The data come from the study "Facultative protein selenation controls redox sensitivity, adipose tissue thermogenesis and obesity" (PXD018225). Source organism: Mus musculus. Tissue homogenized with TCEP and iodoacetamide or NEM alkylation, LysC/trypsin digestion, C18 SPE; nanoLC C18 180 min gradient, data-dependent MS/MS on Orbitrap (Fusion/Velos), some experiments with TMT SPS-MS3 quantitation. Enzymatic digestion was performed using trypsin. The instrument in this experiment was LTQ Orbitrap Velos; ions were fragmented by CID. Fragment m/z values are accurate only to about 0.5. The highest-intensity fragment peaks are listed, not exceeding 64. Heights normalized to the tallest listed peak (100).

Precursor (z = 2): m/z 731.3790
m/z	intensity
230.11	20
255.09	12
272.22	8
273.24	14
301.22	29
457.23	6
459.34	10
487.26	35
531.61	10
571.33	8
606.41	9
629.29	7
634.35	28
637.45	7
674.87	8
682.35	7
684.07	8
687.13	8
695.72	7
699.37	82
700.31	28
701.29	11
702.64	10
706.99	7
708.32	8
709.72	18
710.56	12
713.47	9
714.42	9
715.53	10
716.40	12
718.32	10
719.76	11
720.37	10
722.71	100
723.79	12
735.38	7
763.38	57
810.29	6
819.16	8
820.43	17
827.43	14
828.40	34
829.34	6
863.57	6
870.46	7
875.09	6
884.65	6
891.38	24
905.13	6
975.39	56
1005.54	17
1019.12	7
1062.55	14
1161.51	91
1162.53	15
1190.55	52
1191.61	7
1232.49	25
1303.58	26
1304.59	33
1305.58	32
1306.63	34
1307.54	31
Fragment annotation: prec-H2O++ 722.71; y10 1161.51; y7 699.37; b4 763.38; y9 975.39; b9 1190.55; b2 487.26; y8 828.40; b1 301.22; y7 M+1 700.31; b3 634.35; b6 891.38; b7 1005.54; b5 820.43; y10 M+1 1162.53; b8 1062.55; a1 273.24; y2-NH3 255.09; a2 459.34; a3 606.41; y5 571.33; y2 272.22; a4 735.38; y7-NH3 682.35; b9 M+1 1191.61; y8 M+1 829.34; y4 457.23; y8-H2O 810.29
Suggested sequence: (+229.16)-AWFEGANGQPR, probability 99%
Modified residues: a TMT 6/10/11-plex tag on the N-terminus
Bond coverage: 9 of 10
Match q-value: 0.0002
Order not shown by the fragments: P10-R11